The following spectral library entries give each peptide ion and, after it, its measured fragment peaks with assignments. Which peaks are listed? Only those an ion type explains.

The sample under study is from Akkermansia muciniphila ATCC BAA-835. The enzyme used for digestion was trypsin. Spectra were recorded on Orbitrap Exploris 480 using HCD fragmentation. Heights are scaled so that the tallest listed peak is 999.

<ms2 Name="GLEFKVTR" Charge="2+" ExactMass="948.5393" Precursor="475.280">
<x>102.055 120.081 143.118 171.113 175.118 276.167 300.153 325.702 375.234 381.219 390.226 446.765 503.329 650.398 779.440</x>
<rel_int>85 999 466 268 154 102 101 75 214 306 106 75 327 482 508</rel_int>
<annotation>"imm. E" "imm. F" "a2" "b2" "y1" "y2" "b3" "y5^2+" "y3" "y6-H2O^2+" "y6^2+" "y7^2+" "y4" "y5" "y6"</annotation>
</ms2>
Chance of being right: 0.99

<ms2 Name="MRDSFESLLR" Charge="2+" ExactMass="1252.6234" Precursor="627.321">
<x>104.053 120.081 158.092 175.119 207.113 235.108 271.123 271.176 288.148 403.176 488.319 553.286 561.798 617.362 618.313 618.809 738.326 764.430 766.319 835.336 851.462 853.347 1051.521 1079.520 1105.567</x>
<rel_int>314 352 138 999 322 130 352 221 186 252 457 217 96 178 361 450 95 196 342 140 490 331 340 482 228</rel_int>
<annotation>"imm. M" "imm. F" "y1-NH3" "y1" "SF-CO internal" "SF internal" "b2-NH3" "y2-NH3" "b2" "b3" "y4" "y9-NH3^2+" "y9^2+" "y5" "parent-H2O^2+" "parent-NH3^2+" "a6" "y6" "b6" "b7-H2O" "y7" "b7" "a9" "b9" "y9-NH3"</annotation>
</ms2>
Chance of being right: 0.99

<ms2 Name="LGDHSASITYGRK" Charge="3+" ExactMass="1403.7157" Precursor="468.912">
<x>110.071 136.075 262.153 312.676 360.235 423.199 462.908 510.228 523.299 560.300 563.257 581.266 607.319 624.346 637.817 646.322 650.289 668.298 763.370 781.385 824.459 982.538</x>
<rel_int>837 182 134 228 313 69 79 81 719 105 76 101 76 999 72 227 407 522 160 113 95 73</rel_int>
<annotation>"imm. H" "imm. Y" "y4^2+" "y5^2+" "y3" "b4" "parent-H2O^3+" "b5" "y4" "y10^2+" "b6-H2O" "b6" "y5-NH3" "y5" "y12-NH3^2+" "y12^2+" "b7-H2O" "b7" "b8-H2O" "b8" "y7" "y9"</annotation>
</ms2>
Chance of being right: 0.99